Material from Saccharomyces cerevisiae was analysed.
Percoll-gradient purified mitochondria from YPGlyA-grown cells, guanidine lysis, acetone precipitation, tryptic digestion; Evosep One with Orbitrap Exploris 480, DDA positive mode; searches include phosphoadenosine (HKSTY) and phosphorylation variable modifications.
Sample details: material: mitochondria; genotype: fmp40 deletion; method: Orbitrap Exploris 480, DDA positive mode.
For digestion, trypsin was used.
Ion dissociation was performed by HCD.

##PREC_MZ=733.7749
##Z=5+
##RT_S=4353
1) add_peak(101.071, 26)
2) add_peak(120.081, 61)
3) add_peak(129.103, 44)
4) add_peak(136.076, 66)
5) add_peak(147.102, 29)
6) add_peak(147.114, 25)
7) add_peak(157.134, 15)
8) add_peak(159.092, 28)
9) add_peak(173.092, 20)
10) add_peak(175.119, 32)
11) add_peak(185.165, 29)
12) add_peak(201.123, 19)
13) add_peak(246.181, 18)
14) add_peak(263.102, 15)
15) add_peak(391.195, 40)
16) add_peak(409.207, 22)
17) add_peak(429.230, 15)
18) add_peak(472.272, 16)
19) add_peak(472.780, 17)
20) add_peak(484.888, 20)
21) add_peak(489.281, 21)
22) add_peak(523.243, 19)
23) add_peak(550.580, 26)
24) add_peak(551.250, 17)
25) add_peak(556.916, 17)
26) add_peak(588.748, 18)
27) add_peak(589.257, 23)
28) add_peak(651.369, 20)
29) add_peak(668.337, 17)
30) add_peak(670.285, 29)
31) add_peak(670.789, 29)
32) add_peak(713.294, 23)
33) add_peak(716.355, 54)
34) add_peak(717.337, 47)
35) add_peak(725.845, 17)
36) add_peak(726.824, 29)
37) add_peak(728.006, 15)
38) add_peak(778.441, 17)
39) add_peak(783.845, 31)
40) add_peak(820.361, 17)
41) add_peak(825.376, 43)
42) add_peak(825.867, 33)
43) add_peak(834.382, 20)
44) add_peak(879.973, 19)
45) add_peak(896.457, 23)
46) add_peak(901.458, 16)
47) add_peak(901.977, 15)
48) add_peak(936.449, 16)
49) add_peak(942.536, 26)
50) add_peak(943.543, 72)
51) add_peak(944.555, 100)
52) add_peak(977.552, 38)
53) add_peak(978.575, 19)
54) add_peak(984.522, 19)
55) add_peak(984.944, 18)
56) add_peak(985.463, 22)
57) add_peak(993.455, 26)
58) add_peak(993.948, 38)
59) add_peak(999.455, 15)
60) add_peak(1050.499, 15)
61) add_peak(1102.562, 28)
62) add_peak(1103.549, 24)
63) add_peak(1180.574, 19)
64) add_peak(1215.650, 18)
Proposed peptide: DTHADRLN(deam)DHYLNTLQSDLLLINYSHNAAVVK (moderate)
Marked peaks: 101.071 -> imm Q; 129.103 -> y1-18; 136.076 -> imm Y; 147.114 -> y1; 246.181 -> y2; 391.195 -> int. YLN; 484.888 -> b12^3; 588.748 -> b10^2; 670.285 -> b11^2; 670.789 -> b11^2 13C; 726.824 -> b12^2; 783.845 -> b13^2; 825.376 -> b14-18^2; 825.867 -> b14-17^2; 834.382 -> b14^2; 1102.562 -> y10; 1215.650 -> y11